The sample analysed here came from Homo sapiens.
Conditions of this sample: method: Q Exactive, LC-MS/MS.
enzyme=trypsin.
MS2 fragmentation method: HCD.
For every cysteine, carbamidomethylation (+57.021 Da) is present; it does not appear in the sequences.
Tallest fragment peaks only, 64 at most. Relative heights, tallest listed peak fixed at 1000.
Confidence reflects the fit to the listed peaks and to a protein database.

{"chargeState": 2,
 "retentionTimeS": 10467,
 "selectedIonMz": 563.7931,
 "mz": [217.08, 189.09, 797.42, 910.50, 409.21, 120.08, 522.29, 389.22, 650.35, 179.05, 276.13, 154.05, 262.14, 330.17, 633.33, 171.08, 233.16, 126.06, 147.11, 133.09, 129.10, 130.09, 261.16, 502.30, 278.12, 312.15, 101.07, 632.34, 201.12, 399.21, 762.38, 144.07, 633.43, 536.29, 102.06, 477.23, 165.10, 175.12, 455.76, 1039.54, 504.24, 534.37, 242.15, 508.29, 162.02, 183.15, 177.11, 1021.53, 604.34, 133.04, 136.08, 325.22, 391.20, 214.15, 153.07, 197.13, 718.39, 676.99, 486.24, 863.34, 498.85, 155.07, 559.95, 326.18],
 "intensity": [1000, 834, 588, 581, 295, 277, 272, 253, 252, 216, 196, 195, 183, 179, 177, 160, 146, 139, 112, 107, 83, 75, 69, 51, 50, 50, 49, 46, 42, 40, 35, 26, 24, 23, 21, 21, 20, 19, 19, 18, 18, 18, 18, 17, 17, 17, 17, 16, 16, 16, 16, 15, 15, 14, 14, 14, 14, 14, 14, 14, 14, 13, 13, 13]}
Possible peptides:
1. SELFQLFDK, probability 99%
Modifications: none
Formula: C53H79N11O16
Share of listed intensity explained: 82%
Backbone bonds with an ion: 8 of 8
Protein: ATP-binding cassette sub-family G member 5 (ABCG5, Q9H222)
Precursor neutral mass: 1125.572 Da
Residues whose order the peaks leave open: none
Peak annotations: Q immonium = 101.07; E immonium = 102.06; F immonium = 120.08; y1-18 = 129.10; y1-17 = 130.09; y1 = 147.11; a2 = 189.09; int QL-28 = 214.15; b2 = 217.08; int LF-28 = 233.16; int QL = 242.15; int LF = 261.16; y2 = 262.14; int FQ = 276.13; b3-18 = 312.15; b3 = 330.17; int LFQ = 389.22; y3-18 = 391.20; y6^2 = 399.21; y3 = 409.21; y7^2 = 455.76; b4 = 477.23; int LFQL = 502.30; int QLFD = 504.24; y4 = 522.29; int FQLF = 536.29; y5-18 = 632.34; y5-17 = 633.33; y5 = 650.35; y6 = 797.42; y7 = 910.50; y8-18 = 1021.53; y8 = 1039.54